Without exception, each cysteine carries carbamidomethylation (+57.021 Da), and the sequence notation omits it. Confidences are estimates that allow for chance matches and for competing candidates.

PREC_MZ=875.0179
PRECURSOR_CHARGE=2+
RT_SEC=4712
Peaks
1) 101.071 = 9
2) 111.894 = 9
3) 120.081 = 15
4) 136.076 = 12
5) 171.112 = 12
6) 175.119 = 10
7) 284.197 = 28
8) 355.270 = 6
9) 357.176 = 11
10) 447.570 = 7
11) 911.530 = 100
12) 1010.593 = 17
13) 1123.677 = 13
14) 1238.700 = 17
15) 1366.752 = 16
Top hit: IGLVQDLVPVLEQVAR
ID confidence: near certain
Mods: none; Formula: C79H137N21O23; Monoisotopic mass: 1748.0196 Da; Mass error: +0.9 ppm; Bonds covered: 8 of 15; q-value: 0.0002
Assigned peaks: imm Q at 101.07 | b2 at 171.11 | y1 at 175.12 | b3 at 284.20 | int(QDL) at 357.18 | y8 at 911.53 | y9 at 1010.59 | y10 at 1123.68 | y11 at 1238.70 | y12 at 1366.75

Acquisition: The material is from Synechococcus elongatus PCC 7942 = FACHB-805. Sample conditions: strain: PCC 7942; material: isolated thylakoid membranes; genotype: wild type; medium: BG11; treatment: growth light (40 µmol photons m-2 s-1); time: 14 days. Protein cleavage by trypsin. Acquired on Q Exactive.